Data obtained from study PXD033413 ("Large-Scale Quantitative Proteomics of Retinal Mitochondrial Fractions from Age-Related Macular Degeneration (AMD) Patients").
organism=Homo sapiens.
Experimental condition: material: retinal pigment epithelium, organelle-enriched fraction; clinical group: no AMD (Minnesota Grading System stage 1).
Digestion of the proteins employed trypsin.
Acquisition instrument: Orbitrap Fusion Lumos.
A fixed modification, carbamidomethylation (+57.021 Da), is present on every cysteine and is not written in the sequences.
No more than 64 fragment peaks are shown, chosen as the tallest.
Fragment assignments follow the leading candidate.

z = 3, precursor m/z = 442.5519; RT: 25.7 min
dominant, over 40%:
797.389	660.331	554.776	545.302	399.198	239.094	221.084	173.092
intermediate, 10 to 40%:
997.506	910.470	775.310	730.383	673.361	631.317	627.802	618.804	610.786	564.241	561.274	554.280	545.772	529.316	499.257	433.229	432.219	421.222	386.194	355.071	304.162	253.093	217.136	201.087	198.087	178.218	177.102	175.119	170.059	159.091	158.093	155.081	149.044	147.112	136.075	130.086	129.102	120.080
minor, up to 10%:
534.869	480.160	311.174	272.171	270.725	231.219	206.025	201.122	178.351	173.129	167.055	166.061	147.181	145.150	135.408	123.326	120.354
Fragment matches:
175.119,y1+
304.162,y2+
432.219,y3+
545.302,y4+
660.331,y5+
797.389,y6+
399.198,y6++
910.470,y7+
997.506,y8+
499.257,y8++
627.802,y10++
201.087,b2+
158.093,y1-NH3+
554.280,y9-H2O++
554.776,y9-NH3++
618.804,y10-H2O++
173.092,a2+
173.129,internal-SL-CO
201.122,internal-SL
253.093,internal-HD
Possible peptides:
- AEQSLHDLQER, probability 99%
Chemical formula: C54H88N18O21
Precursor mass error: -2.5 ppm
Share of listed intensity explained: 54%
Backbone bonds with an ion: 10 of 10
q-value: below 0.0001
Source protein: Stromal interaction molecule 1 (STIM1, Q13586)
Protein positions: 254-264
Taxon: Homo sapiens
Measured neutral mass: 1324.634 Da
Order not fixed by the main ion series: none